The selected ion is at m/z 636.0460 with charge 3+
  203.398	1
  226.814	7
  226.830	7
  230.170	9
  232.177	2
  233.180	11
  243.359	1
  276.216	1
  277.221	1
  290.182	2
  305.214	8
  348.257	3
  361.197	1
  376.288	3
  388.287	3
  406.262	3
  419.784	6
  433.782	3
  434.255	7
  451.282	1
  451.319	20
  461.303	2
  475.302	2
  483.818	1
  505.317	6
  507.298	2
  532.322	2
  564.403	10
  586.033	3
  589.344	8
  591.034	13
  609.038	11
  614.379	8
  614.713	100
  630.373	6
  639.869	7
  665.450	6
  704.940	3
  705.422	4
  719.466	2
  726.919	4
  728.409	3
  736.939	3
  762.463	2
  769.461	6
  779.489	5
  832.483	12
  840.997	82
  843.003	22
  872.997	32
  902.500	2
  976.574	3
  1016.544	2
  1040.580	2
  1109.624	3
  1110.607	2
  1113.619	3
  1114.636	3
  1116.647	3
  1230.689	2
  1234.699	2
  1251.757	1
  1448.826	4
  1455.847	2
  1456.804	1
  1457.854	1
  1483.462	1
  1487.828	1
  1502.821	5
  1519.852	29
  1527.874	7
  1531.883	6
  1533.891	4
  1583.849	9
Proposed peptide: [TMTpro]-EK[TMTpro]M[Oxidation]NNTLK[TMTpro]
Certainty: 90%
Lower-ranked matches: -
Mods: a TMTpro tag on the N-terminus, a TMTpro tag on K2, oxidation on M3 and a TMTpro tag on K8; Molecular formula: C64[13C]21H147N15[15N]6O24S; Precursor error: -0.7 ppm; Cleavages seen: 7 of 7; Source protein: Malate dehydrogenase (mdh, P61973); Order not shown by the fragments: none
Explained peaks: y1 +K[TMTpro] at 451.319, y2 +L at 564.403, y3 +T at 665.450, y4 +N at 779.489, y6 +M[Oxidation]N at 1040.580, y7++ +K[TMTpro] at 736.939, b1 +[TMTpro]-E at 434.255, b2++ +K[TMTpro] at 433.782, b3++ +M[Oxidation] at 507.298, b7++ at 728.409, y4-NH3 at 762.463, y6-CH4SO at 976.574, y7-NH3 at 1455.847, y7-CH4SO++ at 704.940, b4-H2O at 1109.624, b4-NH3 at 1110.607, a1 at 406.262, p-CH4SO+++ at 614.713, p-NH3+++ at 630.373, intact tag at 305.214

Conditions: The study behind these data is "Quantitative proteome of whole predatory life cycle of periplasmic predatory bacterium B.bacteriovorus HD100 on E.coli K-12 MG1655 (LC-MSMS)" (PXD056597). The material is from Bdellovibrio bacteriovorus HD100. Recorded for this sample: strain: HD100 and K-12 MG1655; material: cell pellet; genotype: wild type; medium: Ca/HEPES buffer. Enzyme: trypsin. The mass spectrometer used for acquisition was Orbitrap Fusion Lumos.